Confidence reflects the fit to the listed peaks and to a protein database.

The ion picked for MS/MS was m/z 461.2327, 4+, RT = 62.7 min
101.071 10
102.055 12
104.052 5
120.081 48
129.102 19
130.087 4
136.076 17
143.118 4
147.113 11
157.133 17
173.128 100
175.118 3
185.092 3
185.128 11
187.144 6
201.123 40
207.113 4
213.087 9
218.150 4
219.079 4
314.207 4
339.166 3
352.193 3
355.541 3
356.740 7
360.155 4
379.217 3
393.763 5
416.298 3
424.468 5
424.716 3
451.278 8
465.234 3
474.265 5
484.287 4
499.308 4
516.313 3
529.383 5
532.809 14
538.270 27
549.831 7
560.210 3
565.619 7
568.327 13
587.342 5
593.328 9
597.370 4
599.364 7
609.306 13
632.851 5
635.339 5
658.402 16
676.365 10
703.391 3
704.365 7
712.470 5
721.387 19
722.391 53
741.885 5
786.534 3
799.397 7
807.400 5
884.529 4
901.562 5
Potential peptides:
  FPDMSEAYDKELIRK [confident, 99%]
Molecular formula: C82H128N20O26S; Precursor mass error: -0.7 ppm; Explained intensity: 33%; Cleavages seen: 12 of 14; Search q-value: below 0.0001; Order taken from the database: K10-E11, I13-R14
Peak labels:
102.06: imm. E
104.05: imm. M
120.08: imm. F
129.10: y1-H2O
130.09: y1-NH3
136.08: imm. Y
147.11: y1
355.54: y8³⁺
360.16: b3
379.22: y9³⁺
393.76: y6²⁺
416.30: y3
424.47: y14⁴⁺
424.72: y14⁴⁺ 13C
451.28: y7²⁺
529.38: y4
532.81: y8²⁺
565.62: y14³⁺
568.33: y9²⁺
632.85: y10²⁺
676.37: y11²⁺
741.89: y12²⁺
799.40: y13²⁺
884.53: y7-NH3
Looks chimeric with: TVLAPM[+15.9949]FK, charge 2, m/z 461.76; its peaks: b2 201.12, b3 314.21, y4 538.27, y5 609.31, y6 722.39

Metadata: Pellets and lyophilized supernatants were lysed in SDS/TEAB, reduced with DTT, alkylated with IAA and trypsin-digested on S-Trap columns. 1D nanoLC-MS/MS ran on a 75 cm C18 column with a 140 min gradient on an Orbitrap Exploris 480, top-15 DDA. Protease: trypsin. Spectra were acquired by HCD fragmentation; the instrument was Orbitrap Exploris 480.